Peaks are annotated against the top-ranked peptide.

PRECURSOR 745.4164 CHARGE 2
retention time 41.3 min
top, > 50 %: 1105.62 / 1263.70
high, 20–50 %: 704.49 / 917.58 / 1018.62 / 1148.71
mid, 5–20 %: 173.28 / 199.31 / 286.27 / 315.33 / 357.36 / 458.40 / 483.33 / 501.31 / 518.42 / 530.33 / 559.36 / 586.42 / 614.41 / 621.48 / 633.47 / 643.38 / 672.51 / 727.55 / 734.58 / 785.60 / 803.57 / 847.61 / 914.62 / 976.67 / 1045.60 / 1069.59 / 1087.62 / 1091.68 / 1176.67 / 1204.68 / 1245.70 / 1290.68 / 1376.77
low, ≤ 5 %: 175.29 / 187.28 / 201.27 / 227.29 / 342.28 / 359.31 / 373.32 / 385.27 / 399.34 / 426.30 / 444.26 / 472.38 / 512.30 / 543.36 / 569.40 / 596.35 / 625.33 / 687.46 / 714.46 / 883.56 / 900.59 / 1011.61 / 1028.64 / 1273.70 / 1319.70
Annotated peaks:
175.29  y1
359.31  y3
458.40  y4
621.48  y5
734.58  y6
847.61  y7
976.67  y8
1091.68  y9
1148.71  y10
1263.70  y11
1376.77  y12
227.29  b2
399.34  b4
643.38  b6
1245.70  y11-H2O
625.33  b6-H2O
199.31  a2
Suggested sequence: LIDGDELLYVIAR
How sure: very high
Other candidates: -
Formula: C68H112N16O21; Matched intensity: 38%; Cleavages seen: 11 of 12; Observed mass: 1488.818 Da

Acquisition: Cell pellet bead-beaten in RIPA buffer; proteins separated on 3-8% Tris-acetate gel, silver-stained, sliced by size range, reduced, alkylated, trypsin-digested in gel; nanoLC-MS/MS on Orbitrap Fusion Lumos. For digestion, trypsin was used. The spectra were recorded on Orbitrap Fusion Lumos. Fragment masses are of low resolution, good to about 0.5 m/z.